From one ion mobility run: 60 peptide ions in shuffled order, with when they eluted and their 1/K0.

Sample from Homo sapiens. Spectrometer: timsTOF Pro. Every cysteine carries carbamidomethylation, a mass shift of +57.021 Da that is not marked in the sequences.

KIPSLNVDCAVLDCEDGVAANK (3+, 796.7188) RT 64.0 min; 1/K0 = 0.950
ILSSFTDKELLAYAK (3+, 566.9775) RT 66.1 min; 1/K0 = 0.860
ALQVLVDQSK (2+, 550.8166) RT 41.8 min; 1/K0 = 0.896
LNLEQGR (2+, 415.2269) RT 24.4 min; 1/K0 = 0.765
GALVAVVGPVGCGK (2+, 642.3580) RT 53.0 min; 1/K0 = 0.945
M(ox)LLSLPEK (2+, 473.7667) RT 48.6 min; 1/K0 = 0.832
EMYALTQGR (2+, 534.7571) RT 35.7 min; 1/K0 = 0.874
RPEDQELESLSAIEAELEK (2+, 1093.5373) RT 81.1 min; 1/K0 = 1.210
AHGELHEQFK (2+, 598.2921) RT 14.2 min; 1/K0 = 0.902
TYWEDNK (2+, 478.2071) RT 25.5 min; 1/K0 = 0.815
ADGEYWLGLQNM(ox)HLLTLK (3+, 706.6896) RT 78.4 min; 1/K0 = 0.940
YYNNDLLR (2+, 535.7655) RT 39.9 min; 1/K0 = 0.902
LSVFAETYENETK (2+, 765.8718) RT 53.2 min; 1/K0 = 1.017
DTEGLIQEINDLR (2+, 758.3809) RT 81.1 min; 1/K0 = 1.027
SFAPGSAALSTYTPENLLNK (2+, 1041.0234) RT 77.4 min; 1/K0 = 1.207
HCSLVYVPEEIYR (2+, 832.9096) RT 58.7 min; 1/K0 = 1.078
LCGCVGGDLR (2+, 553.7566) RT 32.8 min; 1/K0 = 0.889
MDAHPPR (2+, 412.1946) RT 9.6 min; 1/K0 = 0.770
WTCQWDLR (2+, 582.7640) RT 53.4 min; 1/K0 = 0.904
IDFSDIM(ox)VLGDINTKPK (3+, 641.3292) RT 77.2 min; 1/K0 = 0.936
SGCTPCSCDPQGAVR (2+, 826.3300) RT 26.8 min; 1/K0 = 1.028
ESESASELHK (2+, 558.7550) RT 8.2 min; 1/K0 = 0.854
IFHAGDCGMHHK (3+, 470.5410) RT 13.8 min; 1/K0 = 0.779
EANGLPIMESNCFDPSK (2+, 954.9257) RT 66.0 min; 1/K0 = 1.147
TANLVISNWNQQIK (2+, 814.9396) RT 62.2 min; 1/K0 = 1.066
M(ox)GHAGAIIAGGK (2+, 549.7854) RT 15.7 min; 1/K0 = 0.881
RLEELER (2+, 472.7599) RT 18.3 min; 1/K0 = 0.840
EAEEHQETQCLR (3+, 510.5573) RT 17.4 min; 1/K0 = 0.792
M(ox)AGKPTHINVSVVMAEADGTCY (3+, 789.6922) RT 59.7 min; 1/K0 = 0.908
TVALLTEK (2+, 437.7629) RT 37.2 min; 1/K0 = 0.800
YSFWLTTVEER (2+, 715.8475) RT 74.4 min; 1/K0 = 1.029
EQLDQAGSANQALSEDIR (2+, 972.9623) RT 49.2 min; 1/K0 = 1.155
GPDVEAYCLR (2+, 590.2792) RT 43.1 min; 1/K0 = 0.892
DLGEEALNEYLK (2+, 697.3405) RT 70.9 min; 1/K0 = 0.972
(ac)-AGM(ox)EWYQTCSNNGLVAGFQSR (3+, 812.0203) RT 58.0 min; 1/K0 = 0.917
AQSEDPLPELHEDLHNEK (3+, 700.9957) RT 44.5 min; 1/K0 = 0.906
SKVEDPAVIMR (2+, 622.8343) RT 35.5 min; 1/K0 = 0.930
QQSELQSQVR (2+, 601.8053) RT 22.1 min; 1/K0 = 0.897
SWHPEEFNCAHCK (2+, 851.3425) RT 29.1 min; 1/K0 = 1.103
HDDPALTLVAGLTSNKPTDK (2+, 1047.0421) RT 63.3 min; 1/K0 = 1.311
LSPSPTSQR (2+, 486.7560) RT 18.0 min; 1/K0 = 0.822
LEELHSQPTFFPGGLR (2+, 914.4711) RT 62.0 min; 1/K0 = 1.139
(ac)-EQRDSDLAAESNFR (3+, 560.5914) RT 43.3 min; 1/K0 = 0.798
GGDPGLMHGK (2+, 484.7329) RT 14.7 min; 1/K0 = 0.799
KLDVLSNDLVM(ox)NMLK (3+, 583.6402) RT 77.7 min; 1/K0 = 0.823
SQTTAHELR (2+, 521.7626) RT 0.3 min; 1/K0 = 0.857
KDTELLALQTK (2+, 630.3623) RT 39.3 min; 1/K0 = 0.958
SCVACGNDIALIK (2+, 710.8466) RT 49.6 min; 1/K0 = 1.015
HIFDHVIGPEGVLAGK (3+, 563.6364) RT 60.9 min; 1/K0 = 0.853
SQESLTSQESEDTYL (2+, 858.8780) RT 63.4 min; 1/K0 = 1.077
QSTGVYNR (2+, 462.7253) RT 10.8 min; 1/K0 = 0.806
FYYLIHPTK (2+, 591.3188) RT 46.7 min; 1/K0 = 0.932
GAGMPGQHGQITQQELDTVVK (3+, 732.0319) RT 49.3 min; 1/K0 = 0.885
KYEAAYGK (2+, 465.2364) RT 2.6 min; 1/K0 = 0.812
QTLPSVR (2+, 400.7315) RT 28.1 min; 1/K0 = 0.806
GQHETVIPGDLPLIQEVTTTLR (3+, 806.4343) RT 94.2 min; 1/K0 = 0.947
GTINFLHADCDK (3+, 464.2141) RT 41.3 min; 1/K0 = 0.802
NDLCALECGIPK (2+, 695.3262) RT 56.8 min; 1/K0 = 0.980
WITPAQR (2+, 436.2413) RT 31.9 min; 1/K0 = 0.797
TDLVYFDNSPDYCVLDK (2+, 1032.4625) RT 75.9 min; 1/K0 = 1.192